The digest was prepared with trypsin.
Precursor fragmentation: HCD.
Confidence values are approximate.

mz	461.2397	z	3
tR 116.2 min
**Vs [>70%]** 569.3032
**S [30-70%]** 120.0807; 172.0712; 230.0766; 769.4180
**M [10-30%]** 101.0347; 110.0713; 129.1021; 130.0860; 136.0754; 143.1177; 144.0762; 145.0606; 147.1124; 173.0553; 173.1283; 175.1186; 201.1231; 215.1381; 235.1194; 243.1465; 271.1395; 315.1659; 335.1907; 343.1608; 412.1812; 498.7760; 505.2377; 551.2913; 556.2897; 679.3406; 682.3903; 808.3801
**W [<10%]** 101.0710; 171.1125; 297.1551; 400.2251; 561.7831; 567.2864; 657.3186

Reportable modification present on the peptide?
Yes, the following: carbamylation on the N-terminus.

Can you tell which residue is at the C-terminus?
K, lysine.

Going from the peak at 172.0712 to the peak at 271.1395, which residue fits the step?
The gap amounts to 99.0683; the matching residue is valine (V) at residue mass 99.0684.

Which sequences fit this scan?
* [+43.0058]-GAVDGGLSIPHSTK [99%]

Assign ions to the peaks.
{"y5+": 569.3032, "y7+": 769.4180, "b2+": 172.0712, "int(DGG)": 230.0766, "y1-H2O+": 129.1021, "y1+": 147.1124, "int(LS-CO)": 173.1283, "b1+": 101.0347, "int(AV-CO)": 143.1177, "int(DG)": 173.0553, "int(DG-CO)": 145.0606, "a3+": 243.1465, "y3+": 335.1907, "y11++": 556.2897, "y1-NH3+": 130.0860, "int(LS)": 201.1231, "immonium H": 110.0713, "y6+": 682.3903, "y5-H2O+": 551.2913, "y10++": 498.7760, "int(AVDG)": 343.1608, "int(GGLS)": 315.1659, "b3+": 271.1395, "int(PH)": 235.1194, "a2+": 144.0762, "int(AV)": 171.1125}

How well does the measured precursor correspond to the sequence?
The calculated value is m/z 461.2405, and the resulting error is -1.8 ppm.

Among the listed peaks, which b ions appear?
b1, b2 and b3.

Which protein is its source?
Large ribosomal subunit protein uL18 (RPL5, P46777), residues 165 to 178.